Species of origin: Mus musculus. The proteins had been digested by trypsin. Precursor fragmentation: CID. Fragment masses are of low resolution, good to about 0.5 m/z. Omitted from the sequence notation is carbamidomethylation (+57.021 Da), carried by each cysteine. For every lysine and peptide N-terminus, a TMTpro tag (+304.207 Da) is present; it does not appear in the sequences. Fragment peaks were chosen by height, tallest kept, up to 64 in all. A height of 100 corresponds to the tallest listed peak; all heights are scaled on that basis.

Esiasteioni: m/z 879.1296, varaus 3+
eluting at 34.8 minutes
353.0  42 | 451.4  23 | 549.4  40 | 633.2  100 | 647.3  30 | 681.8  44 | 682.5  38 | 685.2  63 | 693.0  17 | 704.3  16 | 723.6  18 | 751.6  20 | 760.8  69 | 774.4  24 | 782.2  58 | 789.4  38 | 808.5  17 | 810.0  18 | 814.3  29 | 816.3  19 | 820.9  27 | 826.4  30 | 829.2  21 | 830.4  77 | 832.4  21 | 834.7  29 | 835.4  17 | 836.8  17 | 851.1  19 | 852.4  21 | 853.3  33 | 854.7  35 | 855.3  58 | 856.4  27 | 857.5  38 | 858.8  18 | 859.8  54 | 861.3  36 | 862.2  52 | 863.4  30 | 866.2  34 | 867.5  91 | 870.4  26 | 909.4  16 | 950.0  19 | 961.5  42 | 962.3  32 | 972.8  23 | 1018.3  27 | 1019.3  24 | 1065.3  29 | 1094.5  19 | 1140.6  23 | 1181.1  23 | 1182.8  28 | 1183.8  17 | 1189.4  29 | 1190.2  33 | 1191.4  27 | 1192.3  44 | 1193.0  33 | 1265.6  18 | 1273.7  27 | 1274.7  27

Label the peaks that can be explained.
- 451.4: y1 +K
- 704.3: y3 +PR
- 353.0: y3(2+)
- 549.4: y6(2+) +PES[+79.9663]
- 1265.6: y8 +PA
- 681.8: y9(2+) +P
- 647.3: b4
- 862.2: b6 +SQ
- 961.5: b7 +V
- 1273.7: b11
- 863.4: b6 iso1
- 962.3: b7 iso1
- 1274.7: b11 iso1

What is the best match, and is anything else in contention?
GEGVSQVGPGTPPAPES[+79.9663]PRK
How sure: 99%

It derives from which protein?
182 kDa tankyrase-1-binding protein (Tnks1bp1, P58871), residues 523 to 542.

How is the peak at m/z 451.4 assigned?
That's y1 at m/z 451.4, in other words the last residue (K), charge 1+.

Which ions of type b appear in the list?
b4, b6, b7 and b11.

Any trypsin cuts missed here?
Count: 1. Location: after R19.